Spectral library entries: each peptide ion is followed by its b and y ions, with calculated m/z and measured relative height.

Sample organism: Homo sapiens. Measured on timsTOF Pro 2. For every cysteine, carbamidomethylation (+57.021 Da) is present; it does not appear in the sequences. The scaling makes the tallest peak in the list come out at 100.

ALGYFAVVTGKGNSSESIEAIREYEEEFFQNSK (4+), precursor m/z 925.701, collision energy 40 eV
242.150	59	b3
348.188	57	y3
405.213	64	b4
476.246	39	y4
552.282	57	b5
623.315	52	y5
623.319	63	b6
722.387	55	b7
726.878	100	b15(2+)
821.456	30	b8
891.457	52	b18(2+)
895.423	80	y14(2+)
899.426	38	y7
922.503	27	b9
959.945	50	y15(2+)
1028.468	50	y8
1107.620	51	b11
1157.511	15	y9
1164.641	57	b12
1168.040	29	y19(2+)
1297.088	73	y22(2+)
1449.617	27	y11
1539.239	29	y27(2+)
1539.241	50	b28(2+)

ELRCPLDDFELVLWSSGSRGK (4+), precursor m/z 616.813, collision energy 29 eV
280.136	43	b4(2+)
339.680	54	y7(2+)
385.205	35	b6(2+)
399.235	43	b3
432.720	35	y8(2+)
489.262	58	y9(2+)
538.796	41	y10(2+)
559.266	36	b4
573.766	100	b9(2+)
591.321	58	y6
595.338	37	y11(2+)
638.287	70	b10(2+)
659.859	63	y12(2+)
678.353	32	y7
694.829	60	b11(2+)
733.394	32	y13(2+)
769.403	27	b6
790.907	62	y14(2+)
848.420	82	y15(2+)
864.432	35	y8
884.429	31	b7
977.516	44	y9
999.456	29	b8
1076.585	16	y10
1146.525	25	b9
1275.567	25	b10
1318.711	11	y12

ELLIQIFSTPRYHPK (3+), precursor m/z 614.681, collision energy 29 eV
356.218	23	b3
493.264	45	y8(2+)
566.799	46	y9(2+)
597.361	22	b5
623.341	46	y10(2+)
687.370	100	y11(2+)
743.912	86	y12(2+)
797.442	40	y6
800.454	53	y13(2+)
856.996	46	y14(2+)
898.489	24	y7
985.521	32	y8
1132.590	26	y9
1245.674	33	y10

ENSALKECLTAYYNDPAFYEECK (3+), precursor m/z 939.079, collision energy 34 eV
522.229	78	y8(2+)
565.229	27	y4
573.777	37	b10(2+)
579.742	46	y9(2+)
636.764	54	y10(2+)
690.827	72	b12(2+)
718.295	5	y11(2+)
728.292	26	y5
772.359	68	b13(2+)
772.384	26	b7
829.380	49	b14(2+)
875.360	26	y6
885.869	52	y14(2+)
886.893	29	b15(2+)
932.414	47	b8
935.420	53	b16(2+)
946.398	33	y7
1043.450	58	y8
1044.473	26	b18(2+)
1045.498	26	b9
1126.004	61	b19(2+)
1146.546	24	b10
1158.477	36	y9
1190.526	40	b20(2+)
1217.583	28	b11
1255.047	56	b21(2+)
1272.520	100	y10
1286.572	9	y21(2+)
1335.062	24	b22(2+)
1380.646	36	b12
1435.583	24	y11
1669.684	32	y13

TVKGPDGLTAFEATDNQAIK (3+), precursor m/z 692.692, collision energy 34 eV
260.197	28	y2
329.218	29	b3
331.234	9	y3
384.716	42	b8(2+)
386.240	17	b4
395.209	36	y7(2+)
430.727	26	y8(2+)
435.240	45	b9(2+)
459.293	27	y4
470.759	38	b10(2+)
483.293	8	b5
495.249	25	y9(2+)
544.293	39	b11(2+)
568.783	29	y10(2+)
573.336	64	y5
598.320	22	b6
608.814	24	b12(2+)
644.333	13	b13(2+)
654.825	29	y12(2+)
655.341	33	b7
688.362	47	y6
694.856	35	b14(2+)
768.425	12	b8
789.410	74	y7
845.918	21	y16(2+)
860.447	100	y8
869.473	33	b9
873.421	23	b17(2+)
908.939	19	b18(2+)
938.476	32	y18(2+)
940.510	52	b10
965.481	27	b19(2+)
989.490	35	y9
1087.578	20	b11
1136.558	49	y10
1207.595	9	y11
1216.621	12	b12

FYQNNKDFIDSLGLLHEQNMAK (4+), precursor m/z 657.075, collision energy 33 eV
349.190	66	y3
429.200	7	y7(2+)
439.198	64	b3
455.706	92	b7(2+)
485.742	66	y8(2+)
529.241	67	b8(2+)
542.284	46	y9(2+)
553.241	42	b4
570.795	68	y10(2+)
585.783	58	b9(2+)
591.292	53	y5
627.337	42	y11(2+)
643.296	62	b10(2+)
667.283	61	b5
670.853	51	y12(2+)
720.334	60	y6
728.367	100	y13(2+)
784.909	56	y14(2+)
857.393	63	y7
858.443	65	y15(2+)
910.405	37	b7
915.956	45	y16(2+)
970.477	63	y8
980.004	38	y17(2+)
1057.474	50	b8
1083.562	35	y9
1094.047	77	y19(2+)
1140.583	98	y10
1170.558	21	b9
1253.667	20	y11
1455.726	12	y13

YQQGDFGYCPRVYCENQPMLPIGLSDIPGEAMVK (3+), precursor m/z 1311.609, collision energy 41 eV
292.129	100	b2
739.305	35	b6
1083.444	59	b17(2+)
1216.624	44	y12
1254.032	72	b20(2+)
1407.703	69	y25(2+)
1426.761	49	y14
1601.725	77	b27(2+)

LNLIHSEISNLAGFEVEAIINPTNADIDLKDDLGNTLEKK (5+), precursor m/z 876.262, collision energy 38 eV
275.208	38	y2
451.769	48	y8(2+)
504.280	77	b9(2+)
517.334	33	y4
561.301	79	b10(2+)
591.361	47	b5
617.843	99	b11(2+)
630.843	37	y11(2+)
653.362	66	b12(2+)
681.872	42	b13(2+)
687.385	54	y12(2+)
732.425	53	y6
744.899	35	y13(2+)
755.407	52	b14(2+)
789.446	32	y7
807.436	37	b7
819.928	100	b15(2+)
858.954	60	y15(2+)
869.462	44	b16(2+)
894.473	44	y16(2+)
902.531	27	y8
920.520	26	b8
933.983	38	b17(2+)
951.494	25	y17(2+)
969.502	82	b18(2+)
1002.018	50	y18(2+)
1007.552	24	b9
1017.557	9	y9
1026.044	19	b19(2+)
1050.545	45	y19(2+)
1082.586	38	b20(2+)
1107.566	90	y20(2+)
1121.595	42	b10
1132.584	25	y10
1164.108	46	y21(2+)
1220.650	52	y22(2+)
1234.679	34	b11
1238.658	26	b23(2+)
1256.169	17	y23(2+)
1260.679	25	y11
1305.716	34	b12
1320.690	26	y24(2+)
1362.738	39	b13
1370.224	36	y25(2+)
1509.806	20	b14
1638.849	32	b15

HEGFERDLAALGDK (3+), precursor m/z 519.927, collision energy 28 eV
262.140	29	y2
267.109	29	b2
319.161	11	y3
324.130	23	b3
378.675	31	b6(2+)
401.719	25	y8(2+)
432.245	26	y4
436.188	36	b7(2+)
503.282	21	y5
528.249	30	b9(2+)
563.767	41	b10(2+)
574.320	9	y6
600.241	12	b5
617.825	12	y11(2+)
620.309	20	b11(2+)
646.336	77	y12(2+)
648.820	20	b12(2+)
687.404	8	y7
706.334	46	b13(2+)
710.857	100	y13(2+)
802.430	13	y8
1055.490	12	b9
1087.574	7	y10
1126.528	15	b10
1234.643	14	y11

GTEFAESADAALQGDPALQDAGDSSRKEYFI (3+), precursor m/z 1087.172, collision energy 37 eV
279.170	98	y2
435.187	19	b4
506.225	82	b5
515.272	80	y8(2+)
601.296	100	y10(2+)
635.267	12	b6
636.815	73	y11(2+)
722.299	51	b7
758.357	86	y13(2+)
793.336	88	b8
898.944	81	y16(2+)
908.363	73	b9
956.458	83	y17(2+)
979.400	17	b10
984.969	52	y18(2+)
1048.998	65	y19(2+)
1050.438	61	b11
1105.540	58	y20(2+)
1163.521	56	b12
1176.577	70	y22(2+)
1234.090	72	y23(2+)
1269.609	70	y24(2+)
1291.580	22	b13
1377.646	64	y26(2+)
1413.165	45	y27(2+)

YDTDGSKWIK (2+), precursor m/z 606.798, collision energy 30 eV
260.197	68	y2
279.098	100	b2
380.145	44	b3
446.276	75	y3
574.371	30	y4
718.425	81	y6
767.321	58	b7
833.452	47	y7
934.499	74	y8
953.400	11	b8
1049.526	23	y9
1066.484	36	b9

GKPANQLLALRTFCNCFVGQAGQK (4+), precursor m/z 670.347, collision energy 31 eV
332.193	42	y3
468.257	39	b5
581.856	40	b11(2+)
588.310	61	y6
596.315	30	b6
687.378	100	y7
705.914	61	b13(2+)
709.399	33	b7
785.930	53	b14(2+)
822.483	43	b8
834.447	24	y8
842.951	66	b15(2+)
922.967	89	b16(2+)
928.948	72	y16(2+)
985.490	80	y17(2+)
996.501	44	b17(2+)
1074.546	22	b19(2+)
1202.604	45	b22(2+)

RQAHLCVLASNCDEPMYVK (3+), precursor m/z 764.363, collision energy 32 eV
246.181	17	y2
247.135	5	b4(2+)
303.677	23	b5(2+)
356.204	23	b3
383.693	51	b6(2+)
383.694	60	y6(2+)
409.245	22	y3
433.227	100	b7(2+)
489.769	93	b8(2+)
493.263	28	b4
521.223	19	y8(2+)
525.287	74	b9(2+)
540.285	17	y4
568.803	25	b10(2+)
578.244	39	y9(2+)
606.347	28	b5
621.760	13	y10(2+)
625.825	45	b11(2+)
637.338	37	y5
657.279	18	y11(2+)
705.840	32	b12(2+)
713.821	19	y12(2+)
763.354	12	b13(2+)
763.355	29	y13(2+)
766.378	27	b6
766.380	24	y6
827.875	41	b14(2+)
843.370	12	y14(2+)
865.446	33	b7
876.401	24	b15(2+)
881.407	9	y7
899.912	11	y15(2+)
941.922	22	b16(2+)
968.442	22	y16(2+)
978.530	20	b8
1003.960	16	y17(2+)
1023.453	25	b17(2+)
1041.438	20	y8
1049.567	17	b9
1072.987	28	b18(2+)
1136.599	6	b10
1155.481	12	y9
1242.513	26	y10
1250.642	17	b11
1313.550	26	y11
1426.634	6	y12
1525.700	16	b13
1525.703	19	y13